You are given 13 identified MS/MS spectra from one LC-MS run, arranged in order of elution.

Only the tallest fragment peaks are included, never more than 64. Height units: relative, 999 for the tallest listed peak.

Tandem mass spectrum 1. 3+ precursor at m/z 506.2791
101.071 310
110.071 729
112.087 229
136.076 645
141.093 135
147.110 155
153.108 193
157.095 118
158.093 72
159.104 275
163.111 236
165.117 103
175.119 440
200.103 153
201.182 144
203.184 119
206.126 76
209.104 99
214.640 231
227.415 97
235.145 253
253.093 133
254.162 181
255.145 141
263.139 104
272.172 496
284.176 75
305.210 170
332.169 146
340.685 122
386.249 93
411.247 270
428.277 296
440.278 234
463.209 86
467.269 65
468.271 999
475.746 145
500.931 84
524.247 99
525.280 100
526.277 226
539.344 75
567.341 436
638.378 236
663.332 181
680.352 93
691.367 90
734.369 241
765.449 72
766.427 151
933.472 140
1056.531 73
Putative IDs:
#1 [iTRAQ8plex]-YVAQAHDRPR 99%
Mods: an iTRAQ 8-plex tag on the N-terminus
Share of listed intensity explained: 75%
Species: Capra hircus
Order taken from the database: H6-D7
Fragment matches: 101.071 Q immonium; 110.071 H immonium; 112.087 R-NH3 immonium; 136.076 Y immonium; 158.093 y1-NH3+; 175.119 y1+; 200.103 internal-AQ; 206.126 y3-NH3++; 209.104 internal-AH; 214.640 y3++; 253.093 internal-HD; 254.162 y2-H2O+; 255.145 y2-NH3+; 272.172 y2+; 305.210 whole tag; 332.169 y5-NH3++; 340.685 y5++; 411.247 y3-NH3+; 428.277 y3+; 440.278 a1+; 468.271 b1+; 475.746 y8++; 525.280 y9++; 526.277 y4-NH3+; 539.344 a2+; 567.341 b2+; 638.378 b3+; 663.332 y5-NH3+; 680.352 y5+; 734.369 y6-NH3+; 766.427 b4+; 933.472 y8-NH3+

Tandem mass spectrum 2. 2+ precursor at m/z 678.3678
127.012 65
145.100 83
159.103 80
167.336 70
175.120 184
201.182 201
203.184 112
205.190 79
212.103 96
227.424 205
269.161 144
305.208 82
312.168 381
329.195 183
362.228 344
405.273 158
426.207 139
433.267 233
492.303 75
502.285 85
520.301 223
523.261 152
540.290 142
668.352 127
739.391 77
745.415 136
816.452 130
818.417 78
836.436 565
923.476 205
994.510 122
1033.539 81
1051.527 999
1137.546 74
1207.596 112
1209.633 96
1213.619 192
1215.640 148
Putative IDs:
#1 [iTRAQ8plex]-GASPAGAPNPGR 99%
Mods: an iTRAQ 8-plex tag on the N-terminus
Share of listed intensity explained: 56%
Order taken from the database: P8-N9, P10-G11
Fragment matches: 175.120 y1+; 212.103 internal-PN; 312.168 y3-NH3+; 329.195 y3+; 362.228 b1+; 405.273 a2+; 426.207 y4-NH3+; 433.267 b2+; 492.303 a3+; 502.285 b3-H2O+; 520.301 b3+; 523.261 y5-NH3+; 540.290 y5+; 668.352 y7+; 739.391 y8+; 745.415 b6+; 816.452 b7+; 836.436 y9+; 923.476 y10+; 994.510 y11+

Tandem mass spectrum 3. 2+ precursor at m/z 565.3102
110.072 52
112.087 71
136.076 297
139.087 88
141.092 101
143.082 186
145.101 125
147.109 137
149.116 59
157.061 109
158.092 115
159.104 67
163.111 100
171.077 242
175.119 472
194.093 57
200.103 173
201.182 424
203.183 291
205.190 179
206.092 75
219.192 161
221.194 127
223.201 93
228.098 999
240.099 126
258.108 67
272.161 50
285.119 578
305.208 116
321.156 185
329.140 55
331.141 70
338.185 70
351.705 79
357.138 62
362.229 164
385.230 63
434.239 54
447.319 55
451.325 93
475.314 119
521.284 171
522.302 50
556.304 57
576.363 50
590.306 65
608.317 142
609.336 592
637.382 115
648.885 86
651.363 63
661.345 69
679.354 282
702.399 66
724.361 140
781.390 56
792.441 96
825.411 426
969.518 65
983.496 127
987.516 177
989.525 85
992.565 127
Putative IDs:
#1 [iTRAQ8plex]-TDSALYR 99%
Mods: an iTRAQ 8-plex tag on the N-terminus
Share of listed intensity explained: 31%
Order taken from the database: none
Fragment matches: 112.087 R-NH3 immonium; 136.076 Y immonium; 158.092 y1-NH3+; 175.119 y1+; 272.161 internal-SAL; 321.156 y2-NH3+; 338.185 y2+; 434.239 y3-NH3+; 521.284 b2+; 522.302 y4+; 556.304 precursor-H2O++; 590.306 b3-H2O+; 608.317 b3+; 609.336 y5+; 651.363 a4+; 661.345 b4-H2O+; 679.354 b4+; 724.361 y6+; 792.441 b5+

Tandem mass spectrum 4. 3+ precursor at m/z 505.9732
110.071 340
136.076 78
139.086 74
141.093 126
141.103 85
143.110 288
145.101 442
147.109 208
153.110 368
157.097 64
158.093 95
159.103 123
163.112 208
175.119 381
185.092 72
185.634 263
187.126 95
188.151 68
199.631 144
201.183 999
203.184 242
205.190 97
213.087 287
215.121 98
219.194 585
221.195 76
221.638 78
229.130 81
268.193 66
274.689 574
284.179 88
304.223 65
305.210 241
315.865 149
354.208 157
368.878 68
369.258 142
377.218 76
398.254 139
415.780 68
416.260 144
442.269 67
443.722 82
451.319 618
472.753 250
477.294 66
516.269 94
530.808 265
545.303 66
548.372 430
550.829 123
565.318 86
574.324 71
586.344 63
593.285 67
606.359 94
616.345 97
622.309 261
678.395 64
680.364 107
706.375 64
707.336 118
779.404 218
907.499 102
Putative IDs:
#1 [iTRAQ8plex]-K[iTRAQ8plex]YAEAVAR 90%
Mods: an iTRAQ 8-plex tag on the N-terminus and an iTRAQ 8-plex tag on K1
Share of listed intensity explained: 15%
Species: Capra hircus
Order taken from the database: V6-A7
Fragment matches: 136.076 Y immonium; 158.093 y1-NH3+; 175.119 y1+; 229.130 y2-NH3+; 305.210 whole tag; 369.258 b1++; 416.260 y4+; 545.303 y5+; 550.829 b4++; 586.344 b5++; 616.345 y6+; 779.404 y7+

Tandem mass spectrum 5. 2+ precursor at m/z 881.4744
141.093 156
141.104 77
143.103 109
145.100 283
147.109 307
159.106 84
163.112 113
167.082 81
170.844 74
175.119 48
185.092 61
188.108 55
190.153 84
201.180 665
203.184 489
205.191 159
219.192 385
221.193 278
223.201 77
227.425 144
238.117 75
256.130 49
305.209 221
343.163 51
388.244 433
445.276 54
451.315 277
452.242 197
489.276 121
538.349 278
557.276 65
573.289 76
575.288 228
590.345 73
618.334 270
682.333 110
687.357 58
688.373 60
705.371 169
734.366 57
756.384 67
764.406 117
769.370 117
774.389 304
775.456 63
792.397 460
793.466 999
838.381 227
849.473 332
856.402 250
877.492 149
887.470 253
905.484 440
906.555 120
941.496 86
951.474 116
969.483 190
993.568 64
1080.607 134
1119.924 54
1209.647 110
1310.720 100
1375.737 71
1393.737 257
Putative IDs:
#1 [iTRAQ8plex]-M[Oxidation]TESSLPSASK[iTRAQ8plex] 99%
Mods: an iTRAQ 8-plex tag on the N-terminus, oxidation on M1 and an iTRAQ 8-plex tag on K11
Share of listed intensity explained: 46%
Order taken from the database: P7-A9
Fragment matches: 238.117 internal-PSA-H2O; 256.130 internal-PSA; 305.209 whole tag; 445.276 y6-NH3++; 451.315 y1+; 452.242 b1+; 538.349 y2+; 618.334 b3-CH4SO+; 682.333 b3+; 705.371 b4-CH4SO+; 769.370 b4+; 775.456 y5-H2O+; 792.397 b5-CH4SO+; 793.466 y5+; 838.381 b5-H2O+; 849.473 precursor-CH4SO++; 856.402 b5+; 905.484 b6-CH4SO+; 906.555 y6+; 951.474 b6-H2O+; 969.483 b6+; 993.568 y7+; 1080.607 y8+; 1209.647 y9+; 1310.720 y10+

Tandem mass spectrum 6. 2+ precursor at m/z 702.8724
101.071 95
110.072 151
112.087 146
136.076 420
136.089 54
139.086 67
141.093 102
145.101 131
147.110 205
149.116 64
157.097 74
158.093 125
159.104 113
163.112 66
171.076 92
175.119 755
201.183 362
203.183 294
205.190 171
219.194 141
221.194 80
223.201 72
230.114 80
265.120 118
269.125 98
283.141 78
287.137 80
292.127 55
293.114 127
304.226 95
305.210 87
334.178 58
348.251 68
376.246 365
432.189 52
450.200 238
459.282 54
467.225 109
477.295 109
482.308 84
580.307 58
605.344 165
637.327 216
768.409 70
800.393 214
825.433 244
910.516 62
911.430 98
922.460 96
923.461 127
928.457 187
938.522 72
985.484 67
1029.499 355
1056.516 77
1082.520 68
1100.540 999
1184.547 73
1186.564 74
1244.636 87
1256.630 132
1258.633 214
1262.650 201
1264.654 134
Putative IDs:
#1 [iTRAQ8plex]-ATQYGIYER 99%
Mods: an iTRAQ 8-plex tag on the N-terminus
Share of listed intensity explained: 47%
Order taken from the database: Y7-E8
Fragment matches: 101.071 Q immonium; 112.087 R-NH3 immonium; 136.076 Y immonium; 158.093 y1-NH3+; 175.119 y1+; 230.114 internal-TQ; 287.137 y2-NH3+; 292.127 internal-QY; 293.114 internal-YE; 305.210 whole tag; 348.251 a1+; 376.246 b1+; 450.200 y3-NH3+; 459.282 b2-H2O+; 467.225 y3+; 477.295 b2+; 580.307 y4+; 605.344 b3+; 637.327 y5+; 768.409 b4+; 800.393 y6+; 825.433 b5+; 911.430 y7-NH3+; 928.457 y7+; 938.522 b6+; 1029.499 y8+

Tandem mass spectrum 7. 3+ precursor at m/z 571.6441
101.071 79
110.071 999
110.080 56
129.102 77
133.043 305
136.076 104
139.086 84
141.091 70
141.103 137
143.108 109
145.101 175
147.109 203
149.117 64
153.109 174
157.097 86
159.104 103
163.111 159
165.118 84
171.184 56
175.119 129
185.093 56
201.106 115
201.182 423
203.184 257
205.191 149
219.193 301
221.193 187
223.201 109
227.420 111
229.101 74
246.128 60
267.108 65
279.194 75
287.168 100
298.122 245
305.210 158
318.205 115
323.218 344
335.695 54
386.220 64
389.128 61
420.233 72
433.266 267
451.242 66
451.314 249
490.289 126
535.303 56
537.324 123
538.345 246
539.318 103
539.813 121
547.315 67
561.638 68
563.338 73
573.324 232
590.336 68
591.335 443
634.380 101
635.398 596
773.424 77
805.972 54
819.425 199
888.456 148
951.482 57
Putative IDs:
#1 [iTRAQ8plex]-QGTPMC[Carbamidomethyl]VPSK[iTRAQ8plex] 99%
Mods: an iTRAQ 8-plex tag on the N-terminus, carbamidomethylation on C6 and an iTRAQ 8-plex tag on K10
Share of listed intensity explained: 32%
Species: Capra hircus
Order taken from the database: P4-M5, C6-V7
Fragment matches: 101.071 Q immonium; 133.043 C(cam) immonium; 305.210 whole tag; 318.205 y3++; 389.128 internal-PMC[Carbamidomethyl]; 433.266 b1+; 451.314 y1+; 490.289 b2+; 538.345 y2+; 563.338 a3+; 573.324 b3-H2O+; 591.335 b3+; 635.398 y3+; 819.425 b5+

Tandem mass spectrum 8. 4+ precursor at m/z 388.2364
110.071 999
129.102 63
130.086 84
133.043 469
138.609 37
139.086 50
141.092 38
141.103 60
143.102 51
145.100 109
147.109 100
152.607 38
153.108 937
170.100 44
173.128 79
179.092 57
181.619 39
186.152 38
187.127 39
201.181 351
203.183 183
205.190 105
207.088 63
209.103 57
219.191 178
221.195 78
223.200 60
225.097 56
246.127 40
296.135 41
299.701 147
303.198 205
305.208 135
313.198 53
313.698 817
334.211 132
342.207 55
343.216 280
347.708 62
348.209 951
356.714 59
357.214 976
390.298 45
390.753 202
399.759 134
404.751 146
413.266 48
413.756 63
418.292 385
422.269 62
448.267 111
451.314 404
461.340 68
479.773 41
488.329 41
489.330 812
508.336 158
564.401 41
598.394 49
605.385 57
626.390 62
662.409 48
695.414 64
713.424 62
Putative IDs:
#1 [iTRAQ8plex]-LAHSIC[Carbamidomethyl]LK[iTRAQ8plex] 99%
Mods: an iTRAQ 8-plex tag on the N-terminus, carbamidomethylation on C6 and an iTRAQ 8-plex tag on K8
Share of listed intensity explained: 59%
Order taken from the database: none
Fragment matches: 110.071 H immonium; 133.043 C(cam) immonium; 207.088 internal-HS-H2O; 209.103 internal-AH; 225.097 internal-HS; 296.135 internal-AHS; 305.208 whole tag; 313.698 b3++; 348.209 b4-H2O++; 357.214 b4++; 390.298 a1+; 404.751 b5-H2O++; 413.756 b5++; 418.292 b1+; 451.314 y1+; 461.340 a2+; 489.330 b2+; 564.401 y2+; 598.394 a3+; 626.390 b3+; 695.414 b4-H2O+; 713.424 b4+

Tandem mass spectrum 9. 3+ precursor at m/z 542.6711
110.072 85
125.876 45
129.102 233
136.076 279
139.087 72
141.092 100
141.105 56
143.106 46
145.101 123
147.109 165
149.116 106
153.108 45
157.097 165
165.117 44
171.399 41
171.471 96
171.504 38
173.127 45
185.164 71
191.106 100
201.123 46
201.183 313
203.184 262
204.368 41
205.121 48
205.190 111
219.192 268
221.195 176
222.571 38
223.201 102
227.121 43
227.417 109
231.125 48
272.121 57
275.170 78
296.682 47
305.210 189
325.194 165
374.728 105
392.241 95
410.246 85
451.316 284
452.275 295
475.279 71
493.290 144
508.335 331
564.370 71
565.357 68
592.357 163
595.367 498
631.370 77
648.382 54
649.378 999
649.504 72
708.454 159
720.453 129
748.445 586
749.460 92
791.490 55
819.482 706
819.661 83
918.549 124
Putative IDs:
#1 [iTRAQ8plex]-STVGVAVLSGK[iTRAQ8plex] 99%
Mods: an iTRAQ 8-plex tag on the N-terminus and an iTRAQ 8-plex tag on K11
Share of listed intensity explained: 54%
Order taken from the database: none
Fragment matches: 129.102 internal-VG-CO; 157.097 internal-VG; 173.127 internal-TV-CO; 201.123 internal-TV; 305.210 whole tag; 392.241 b1+; 451.316 y1+; 475.279 b2-H2O+; 493.290 b2+; 508.335 y2+; 592.357 b3+; 595.367 y3+; 631.370 b4-H2O+; 649.378 b4+; 708.454 y4+; 720.453 a5+; 748.445 b5+; 791.490 a6+; 819.482 b6+; 918.549 b7+

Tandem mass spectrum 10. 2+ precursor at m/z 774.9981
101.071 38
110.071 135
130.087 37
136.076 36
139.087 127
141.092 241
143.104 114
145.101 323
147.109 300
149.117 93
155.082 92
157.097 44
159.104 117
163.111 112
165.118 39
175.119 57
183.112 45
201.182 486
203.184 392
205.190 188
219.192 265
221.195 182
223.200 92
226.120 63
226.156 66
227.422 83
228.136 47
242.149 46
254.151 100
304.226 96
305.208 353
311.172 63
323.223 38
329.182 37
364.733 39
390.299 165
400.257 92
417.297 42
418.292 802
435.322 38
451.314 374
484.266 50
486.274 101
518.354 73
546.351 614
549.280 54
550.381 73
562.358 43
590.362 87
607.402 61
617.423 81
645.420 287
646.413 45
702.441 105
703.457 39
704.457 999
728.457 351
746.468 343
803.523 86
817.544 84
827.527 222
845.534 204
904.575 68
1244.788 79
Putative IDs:
#1 [iTRAQ8plex]-IQVTVPGVK[iTRAQ8plex] 99%
Mods: an iTRAQ 8-plex tag on the N-terminus and an iTRAQ 8-plex tag on K9
Share of listed intensity explained: 53%
Species: Capra hircus
Order taken from the database: none
Fragment matches: 101.071 Q immonium; 155.082 internal-PG; 157.097 internal-GV; 305.208 whole tag; 311.172 internal-QVT-H2O; 329.182 internal-QVT; 390.299 a1+; 418.292 b1+; 451.314 y1+; 518.354 a2+; 546.351 b2+; 550.381 y2+; 607.402 y3+; 617.423 a3+; 645.420 b3+; 704.457 y4+; 728.457 b4-H2O+; 746.468 b4+; 803.523 y5+; 827.527 b5-H2O+; 845.534 b5+; 904.575 y6+

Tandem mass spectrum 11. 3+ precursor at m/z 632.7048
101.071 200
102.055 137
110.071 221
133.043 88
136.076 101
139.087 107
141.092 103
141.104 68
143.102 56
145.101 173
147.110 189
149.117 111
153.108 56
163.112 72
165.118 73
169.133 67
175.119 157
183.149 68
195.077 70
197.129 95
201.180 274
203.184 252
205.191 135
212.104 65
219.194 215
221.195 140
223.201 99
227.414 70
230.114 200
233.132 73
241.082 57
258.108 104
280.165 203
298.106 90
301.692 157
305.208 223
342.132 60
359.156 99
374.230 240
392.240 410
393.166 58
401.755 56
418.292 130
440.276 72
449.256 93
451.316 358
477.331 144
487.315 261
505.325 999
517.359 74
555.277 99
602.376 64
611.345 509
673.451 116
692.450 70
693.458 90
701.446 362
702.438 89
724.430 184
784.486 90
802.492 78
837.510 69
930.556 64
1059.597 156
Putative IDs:
#1 [iTRAQ8plex]-SIPVTQELIC[Carbamidomethyl]K[iTRAQ8plex] 99%
Mods: an iTRAQ 8-plex tag on the N-terminus, carbamidomethylation on C10 and an iTRAQ 8-plex tag on K11
Share of listed intensity explained: 49%
Species: Capra hircus
Order taken from the database: none
Fragment matches: 101.071 Q immonium; 102.055 E immonium; 133.043 C(cam) immonium; 305.208 whole tag; 359.156 internal-TQE; 392.240 b1+; 451.316 y1+; 477.331 a2+; 487.315 b2-H2O+; 505.325 b2+; 555.277 internal-PVTQE; 602.376 b3+; 611.345 y2+; 673.451 a4+; 701.446 b4+; 724.430 y3+; 784.486 b5-H2O+; 802.492 b5+; 837.510 y4+; 930.556 b6+; 1059.597 b7+

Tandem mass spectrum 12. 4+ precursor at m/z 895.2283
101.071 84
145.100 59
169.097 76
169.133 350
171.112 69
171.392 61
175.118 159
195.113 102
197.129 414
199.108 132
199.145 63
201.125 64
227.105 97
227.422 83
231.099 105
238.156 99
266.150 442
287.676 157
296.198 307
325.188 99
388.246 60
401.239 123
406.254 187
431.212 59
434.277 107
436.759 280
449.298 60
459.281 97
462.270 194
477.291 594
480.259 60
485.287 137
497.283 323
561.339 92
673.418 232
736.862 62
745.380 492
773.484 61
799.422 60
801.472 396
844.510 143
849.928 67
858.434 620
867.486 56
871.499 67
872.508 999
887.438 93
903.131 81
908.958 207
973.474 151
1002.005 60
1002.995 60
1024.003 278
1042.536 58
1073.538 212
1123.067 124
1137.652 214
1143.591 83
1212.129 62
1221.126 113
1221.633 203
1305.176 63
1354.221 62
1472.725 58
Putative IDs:
#1 [iTRAQ8plex]-TAPVQAPPAPVVVTETPEPTMTSGVYRPPGAR 99%
Mods: an iTRAQ 8-plex tag on the N-terminus
Share of listed intensity explained: 84%
Order taken from the database: P3-V4, P8-A9, P10-V11, P17-E18, P19-R27, P28-A31
Fragment matches: 101.071 Q immonium; 169.097 internal-AP; 169.133 internal-PV-CO; 171.112 internal-TP-CO; 175.118 y1+; 195.113 internal-PP; 197.129 internal-PV; 199.108 internal-TP; 199.145 internal-VV; 201.125 internal-VT; 227.105 internal-PE; 231.099 internal-TE; 266.150 internal-APP; 296.198 internal-PVV; 325.188 internal-PVQ; 406.254 b1+; 431.212 internal-VTET; 449.298 a2+; 459.281 b2-H2O+; 462.270 internal-PPAPV; 477.291 b2+; 480.259 y5-NH3+; 497.283 y5+; 561.339 internal-PPAPVV; 673.418 b4+; 736.862 y14-NH3++; 745.380 y14++; 773.484 a5+; 799.422 y7-NH3+; 801.472 b5+; 849.928 y16-NH3++; 858.434 y16++; 872.508 b6+; 908.958 y17++; 973.474 y18++; 1024.003 y19++; 1042.536 y10-NH3+; 1073.538 y20++; 1123.067 y21++; 1137.652 b9+; 1143.591 y11-NH3+; 1212.129 y23-H2O++; 1221.126 y23++; 1221.633 y23++ 13C; 1305.176 y25++; 1472.725 y14-NH3+

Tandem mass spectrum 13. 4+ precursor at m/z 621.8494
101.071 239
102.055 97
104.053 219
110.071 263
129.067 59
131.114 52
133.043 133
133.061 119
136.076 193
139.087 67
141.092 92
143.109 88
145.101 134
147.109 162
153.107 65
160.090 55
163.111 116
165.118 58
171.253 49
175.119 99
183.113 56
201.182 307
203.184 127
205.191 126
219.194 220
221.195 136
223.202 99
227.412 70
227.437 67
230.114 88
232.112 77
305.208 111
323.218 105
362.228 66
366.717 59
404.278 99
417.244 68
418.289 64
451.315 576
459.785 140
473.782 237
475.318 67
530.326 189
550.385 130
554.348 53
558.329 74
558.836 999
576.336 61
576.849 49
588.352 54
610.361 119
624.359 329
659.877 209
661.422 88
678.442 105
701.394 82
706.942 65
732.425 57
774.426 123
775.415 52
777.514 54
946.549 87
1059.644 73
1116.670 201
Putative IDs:
#1 [iTRAQ8plex]-RVGDTLLGMATQC[Carbamidomethyl]VQVK[iTRAQ8plex] 99%
Mods: an iTRAQ 8-plex tag on the N-terminus, carbamidomethylation on C13 and an iTRAQ 8-plex tag on K17
Share of listed intensity explained: 51%
Order taken from the database: R1-D4, T11-Q12
Fragment matches: 101.071 Q immonium; 104.053 M immonium; 133.043 C(cam) immonium; 230.114 internal-TQ; 366.717 b4++; 417.244 b5++; 451.315 y1+; 473.782 b6++; 530.326 b7++; 550.385 y2+; 558.836 b8++; 624.359 b9++; 659.877 b10++; 661.422 y3-NH3+; 678.442 y3+; 701.394 b11-H2O++; 732.425 b4+; 774.426 b12++; 777.514 y4+; 946.549 b6+; 1059.644 b7+; 1116.670 b8+

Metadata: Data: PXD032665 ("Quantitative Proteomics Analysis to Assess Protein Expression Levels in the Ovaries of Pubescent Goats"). Source species: Capra hircus. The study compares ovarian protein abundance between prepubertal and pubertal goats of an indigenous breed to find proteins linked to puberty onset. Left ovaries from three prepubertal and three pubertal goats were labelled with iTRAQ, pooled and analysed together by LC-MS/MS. Conditions of this sample: strain: Anhui white goat; material: ovary; itraq mix: prepubertal and pubertal ovaries. Proteolysis: trypsin. Acquired on Q Exactive HF.